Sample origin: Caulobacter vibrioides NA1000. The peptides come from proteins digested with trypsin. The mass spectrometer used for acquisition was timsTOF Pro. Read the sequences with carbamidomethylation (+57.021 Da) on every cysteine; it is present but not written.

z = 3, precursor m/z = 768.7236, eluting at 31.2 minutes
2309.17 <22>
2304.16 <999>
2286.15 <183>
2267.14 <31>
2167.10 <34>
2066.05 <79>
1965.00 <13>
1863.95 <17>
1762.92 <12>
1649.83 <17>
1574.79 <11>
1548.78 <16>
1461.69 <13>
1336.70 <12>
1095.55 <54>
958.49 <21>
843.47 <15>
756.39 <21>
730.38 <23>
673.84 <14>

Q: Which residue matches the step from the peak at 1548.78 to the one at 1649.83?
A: It works out to 101.05, which fits threonine (T) (residue mass 101.05).

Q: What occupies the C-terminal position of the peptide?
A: Arginine (R).

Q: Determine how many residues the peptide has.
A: Length: 21 residues.

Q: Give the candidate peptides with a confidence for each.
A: HTTTTLTPDQIHDIGQAEVAR
Match confidence: high

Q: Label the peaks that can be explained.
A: 730.38 is y7, 843.47 is y8, 958.49 is y9, 1095.55 is y10, 1336.70 is y12, 1548.78 is y14, 1649.83 is y15, 1762.92 is y16, 1863.95 is y17, 1965.00 is y18, 2066.05 is y19, 2167.10 is y20, 756.39 is b7, 673.84 is b12^2, 1461.69 is b13, 1574.79 is b14, 2304.16 is prec

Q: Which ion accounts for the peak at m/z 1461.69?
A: The peak at m/z 1461.69 is the ion b13, which here means the first 13 residues (HTTTTLTPDQIHD), charge 1+.

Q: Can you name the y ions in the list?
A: y7, y8, y9, y10, y12, y14, y15, y16, y17, y18, y19 and y20.

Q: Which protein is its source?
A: Conserved hypothetical cytosolic protein (CCNA_01109, A0A0H3C8N6), residues 276 to 296.

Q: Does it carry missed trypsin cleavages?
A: No missed cleavages.